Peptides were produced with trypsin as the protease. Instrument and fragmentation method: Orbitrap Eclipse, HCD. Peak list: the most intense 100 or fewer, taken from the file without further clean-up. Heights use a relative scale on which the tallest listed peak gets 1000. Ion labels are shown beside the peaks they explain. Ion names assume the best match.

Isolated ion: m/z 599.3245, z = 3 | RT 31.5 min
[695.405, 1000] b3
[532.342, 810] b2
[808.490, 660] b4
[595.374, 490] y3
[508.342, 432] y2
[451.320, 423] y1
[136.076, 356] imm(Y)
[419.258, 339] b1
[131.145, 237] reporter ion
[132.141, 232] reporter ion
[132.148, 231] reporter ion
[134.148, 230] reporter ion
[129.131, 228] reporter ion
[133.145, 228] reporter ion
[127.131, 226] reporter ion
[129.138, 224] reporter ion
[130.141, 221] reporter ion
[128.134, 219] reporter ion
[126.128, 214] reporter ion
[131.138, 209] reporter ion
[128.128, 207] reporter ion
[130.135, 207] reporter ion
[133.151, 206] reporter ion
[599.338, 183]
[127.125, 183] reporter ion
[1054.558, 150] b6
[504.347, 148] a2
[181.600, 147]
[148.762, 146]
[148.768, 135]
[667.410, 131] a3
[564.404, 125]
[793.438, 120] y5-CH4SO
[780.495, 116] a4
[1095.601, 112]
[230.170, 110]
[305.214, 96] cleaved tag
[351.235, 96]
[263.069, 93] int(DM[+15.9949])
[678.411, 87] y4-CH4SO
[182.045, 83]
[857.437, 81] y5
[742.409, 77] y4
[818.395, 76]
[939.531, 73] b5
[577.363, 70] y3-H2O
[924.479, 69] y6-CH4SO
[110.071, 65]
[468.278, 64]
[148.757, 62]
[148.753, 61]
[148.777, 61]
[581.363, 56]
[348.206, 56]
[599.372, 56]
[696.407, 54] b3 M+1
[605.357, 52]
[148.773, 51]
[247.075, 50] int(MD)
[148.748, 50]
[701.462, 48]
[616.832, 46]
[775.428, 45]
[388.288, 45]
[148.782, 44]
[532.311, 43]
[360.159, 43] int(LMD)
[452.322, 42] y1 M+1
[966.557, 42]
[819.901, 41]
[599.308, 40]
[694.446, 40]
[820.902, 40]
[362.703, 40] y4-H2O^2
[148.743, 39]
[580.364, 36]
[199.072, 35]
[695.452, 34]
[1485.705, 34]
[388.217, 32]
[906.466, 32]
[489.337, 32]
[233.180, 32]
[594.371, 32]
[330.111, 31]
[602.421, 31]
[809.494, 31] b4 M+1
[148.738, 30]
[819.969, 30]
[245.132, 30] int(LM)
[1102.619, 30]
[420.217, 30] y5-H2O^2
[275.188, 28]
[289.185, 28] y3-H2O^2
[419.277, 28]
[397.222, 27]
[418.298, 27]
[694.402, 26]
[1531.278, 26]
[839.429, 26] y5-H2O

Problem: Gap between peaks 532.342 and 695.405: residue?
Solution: Difference 163.063, in line with tyrosine (Y) (residue mass 163.063).

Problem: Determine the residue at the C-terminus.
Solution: Lysine, i.e. K.

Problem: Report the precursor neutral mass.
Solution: A neutral mass of 1794.952 Da follows from (m/z − 1.00728) × 3.

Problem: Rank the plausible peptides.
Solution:
#1 [+304.2071]-NIYLMDM[+15.9949]SGK[+304.2071]: 99%

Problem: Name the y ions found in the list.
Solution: y1, y2, y3, y4 and y5.

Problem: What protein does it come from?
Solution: Replication protein A 70 kDa DNA-binding subunit (Rpa1, Q8VEE4), residues 354 to 363.

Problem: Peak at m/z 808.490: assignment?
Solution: m/z 808.490 = b4; the first 4 residues (NIYL), charge 1+.